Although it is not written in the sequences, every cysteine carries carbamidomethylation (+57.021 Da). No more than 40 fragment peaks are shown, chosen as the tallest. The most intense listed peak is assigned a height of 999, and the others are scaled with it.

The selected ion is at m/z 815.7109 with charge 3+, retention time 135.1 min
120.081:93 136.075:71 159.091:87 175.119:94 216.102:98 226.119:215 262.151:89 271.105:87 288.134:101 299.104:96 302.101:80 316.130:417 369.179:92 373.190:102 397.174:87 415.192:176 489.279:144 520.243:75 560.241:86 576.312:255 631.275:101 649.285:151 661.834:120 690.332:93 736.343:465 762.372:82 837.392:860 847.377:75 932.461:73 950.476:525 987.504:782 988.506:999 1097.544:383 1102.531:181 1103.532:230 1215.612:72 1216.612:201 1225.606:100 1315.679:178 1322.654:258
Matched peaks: 175.119 = y1+ +R | 262.151 = y2+ +S | 489.279 = y5+ +GGI | 576.312 = y6+ +S | 736.343 = y7+ +C | 837.392 = y8+ +T | 950.476 = y9+ +L | 1097.544 = y10+ +F | 1225.606 = y11+ +Q | 1322.654 = y12+ +P | 661.834 = y12++ | 302.101 = b3+ +EDG | 649.285 = b6+ +LYA | 762.372 = b7+ +I | 932.461 = y9-H2O+ | 397.174 = b4-H2O+ | 560.241 = b5-H2O+ | 631.275 = b6-H2O+ | 226.119 = internal PQ | 373.190 = internal PQF | 120.081 = imm. F | 136.075 = imm. Y
Assignment: EDGLYAIGGCSPQFLTCSGGISR
Assignment confidence: 99%
Modified residues: only the fixed ones; Calculated monoisotopic mass: 2444.1100 Da; Backbone bonds with an ion: 13 of 22; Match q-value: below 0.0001; Protein: Chondroitin proteoglycan 1 (cpg-1, Q17802); Measured neutral mass: 2444.111 Da; Stretches of unproven order: E1-G3, L4-A6, G8-S11, G19-I21

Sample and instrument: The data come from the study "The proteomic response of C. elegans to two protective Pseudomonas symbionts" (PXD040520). The sample was obtained from Caenorhabditis elegans. The study asks how two protective Pseudomonas isolates from the natural C. elegans microbiota change the host proteome. Wild-type worms were raised on peptone-free medium plates with lawns of P. lurida MYb11, P. fluorescens MYb115 or the control E. coli OP50, and were harvested as young adults, with four biological replicates per diet. Recorded for this sample: material: whole body; genotype: wild type; treatment: Pseudomonas lurida MYb11; time: 12 h post L4 (young adult); medium: peptone-free medium plates. The protease here was trypsin. Fragmentation was carried out by HCD, with Orbitrap Fusion Lumos as the instrument.